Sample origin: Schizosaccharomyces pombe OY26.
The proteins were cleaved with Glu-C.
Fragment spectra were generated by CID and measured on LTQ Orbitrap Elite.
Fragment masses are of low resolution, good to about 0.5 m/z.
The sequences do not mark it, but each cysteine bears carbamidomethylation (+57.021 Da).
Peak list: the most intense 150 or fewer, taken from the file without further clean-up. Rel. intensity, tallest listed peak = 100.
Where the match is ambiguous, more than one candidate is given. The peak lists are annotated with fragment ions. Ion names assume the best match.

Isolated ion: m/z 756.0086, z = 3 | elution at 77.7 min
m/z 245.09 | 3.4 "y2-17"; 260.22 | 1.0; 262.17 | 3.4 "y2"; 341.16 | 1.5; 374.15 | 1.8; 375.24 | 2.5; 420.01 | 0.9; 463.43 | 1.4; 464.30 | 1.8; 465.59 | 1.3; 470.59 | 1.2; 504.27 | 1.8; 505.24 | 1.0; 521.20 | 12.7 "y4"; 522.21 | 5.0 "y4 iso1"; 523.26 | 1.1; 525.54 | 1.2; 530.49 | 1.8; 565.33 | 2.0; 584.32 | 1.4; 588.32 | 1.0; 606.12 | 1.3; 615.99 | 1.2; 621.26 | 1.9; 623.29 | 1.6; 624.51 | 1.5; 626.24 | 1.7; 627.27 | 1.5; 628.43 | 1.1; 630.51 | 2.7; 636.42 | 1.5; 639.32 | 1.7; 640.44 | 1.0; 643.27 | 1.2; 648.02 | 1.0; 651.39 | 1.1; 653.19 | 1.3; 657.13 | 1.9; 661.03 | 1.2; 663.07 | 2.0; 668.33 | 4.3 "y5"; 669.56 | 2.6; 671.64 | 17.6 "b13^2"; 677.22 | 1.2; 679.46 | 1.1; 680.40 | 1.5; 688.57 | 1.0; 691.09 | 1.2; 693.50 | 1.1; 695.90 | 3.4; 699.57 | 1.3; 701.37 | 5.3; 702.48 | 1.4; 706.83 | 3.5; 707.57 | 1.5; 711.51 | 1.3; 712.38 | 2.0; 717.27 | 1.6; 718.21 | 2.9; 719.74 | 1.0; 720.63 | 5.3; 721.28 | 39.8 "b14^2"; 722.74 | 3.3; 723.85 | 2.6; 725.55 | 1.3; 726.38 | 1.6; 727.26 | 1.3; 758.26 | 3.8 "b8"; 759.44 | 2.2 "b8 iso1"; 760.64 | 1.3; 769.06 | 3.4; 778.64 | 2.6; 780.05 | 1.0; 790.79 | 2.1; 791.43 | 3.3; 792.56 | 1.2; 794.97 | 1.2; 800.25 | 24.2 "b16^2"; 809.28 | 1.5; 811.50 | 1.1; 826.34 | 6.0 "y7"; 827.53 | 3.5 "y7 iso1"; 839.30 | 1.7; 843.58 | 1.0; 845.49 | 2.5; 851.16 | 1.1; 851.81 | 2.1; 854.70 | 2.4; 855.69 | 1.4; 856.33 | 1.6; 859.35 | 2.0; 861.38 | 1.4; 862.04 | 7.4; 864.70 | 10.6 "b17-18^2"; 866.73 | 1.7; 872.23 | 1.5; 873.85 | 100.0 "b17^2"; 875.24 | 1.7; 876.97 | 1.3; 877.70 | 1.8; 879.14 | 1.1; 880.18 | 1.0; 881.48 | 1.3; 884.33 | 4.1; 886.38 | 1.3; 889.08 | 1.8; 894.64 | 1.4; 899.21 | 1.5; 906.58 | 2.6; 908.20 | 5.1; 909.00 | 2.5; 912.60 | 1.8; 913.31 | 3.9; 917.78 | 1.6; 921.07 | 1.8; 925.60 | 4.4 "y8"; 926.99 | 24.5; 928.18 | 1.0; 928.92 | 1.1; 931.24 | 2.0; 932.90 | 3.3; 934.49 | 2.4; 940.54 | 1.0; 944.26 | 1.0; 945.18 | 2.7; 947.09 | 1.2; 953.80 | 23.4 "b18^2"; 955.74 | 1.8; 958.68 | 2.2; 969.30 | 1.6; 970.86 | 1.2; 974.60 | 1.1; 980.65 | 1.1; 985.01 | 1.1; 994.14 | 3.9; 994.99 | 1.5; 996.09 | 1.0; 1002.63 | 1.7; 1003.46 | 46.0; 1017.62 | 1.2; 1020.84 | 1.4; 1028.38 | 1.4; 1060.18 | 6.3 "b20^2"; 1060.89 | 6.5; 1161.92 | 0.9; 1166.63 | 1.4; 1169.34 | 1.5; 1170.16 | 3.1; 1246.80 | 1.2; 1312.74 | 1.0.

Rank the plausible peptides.
HGSTFGGNPVACRVGTFCVNE (99%)